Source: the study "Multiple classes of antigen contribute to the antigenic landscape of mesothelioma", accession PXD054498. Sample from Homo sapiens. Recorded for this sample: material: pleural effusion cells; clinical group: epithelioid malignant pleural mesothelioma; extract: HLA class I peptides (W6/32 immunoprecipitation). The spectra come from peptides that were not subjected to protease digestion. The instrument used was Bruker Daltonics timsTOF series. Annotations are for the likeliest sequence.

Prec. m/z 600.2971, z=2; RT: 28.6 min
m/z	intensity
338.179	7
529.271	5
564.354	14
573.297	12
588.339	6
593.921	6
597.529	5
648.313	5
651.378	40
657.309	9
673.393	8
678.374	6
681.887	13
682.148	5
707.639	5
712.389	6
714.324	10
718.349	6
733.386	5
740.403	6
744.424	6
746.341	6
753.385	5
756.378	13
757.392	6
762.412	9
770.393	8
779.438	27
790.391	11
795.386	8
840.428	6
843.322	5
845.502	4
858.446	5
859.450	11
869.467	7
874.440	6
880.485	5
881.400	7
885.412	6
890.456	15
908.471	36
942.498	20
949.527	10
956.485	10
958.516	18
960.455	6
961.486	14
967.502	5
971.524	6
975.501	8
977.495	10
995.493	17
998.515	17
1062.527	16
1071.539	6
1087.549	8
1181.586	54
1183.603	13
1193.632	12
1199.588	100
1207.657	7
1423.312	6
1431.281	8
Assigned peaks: b5-H2O 573.297; b6 648.313; y6 746.341; b7 795.386; y7 874.440; b8-H2O 890.456; b8 908.471; y8 961.486; a9 967.502; b9-H2O 977.495; b9 995.493; y9 1062.527; precursor 1199.588
Best match: HTSKHGFLSW
Match probability: 99%
Mods: none
Intensity explained: 33%
Bond coverage: 8 of 9
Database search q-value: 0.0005
Source protein: Receptor for retinol uptake STRA6 (STRA6, Q9BX79)
Residues: 265-274
Likely co-fragmented peptide: EEYQSLIRY [z=2] - y2 338.179; y5 651.378; y6 779.438; y7 942.498; y8 1071.539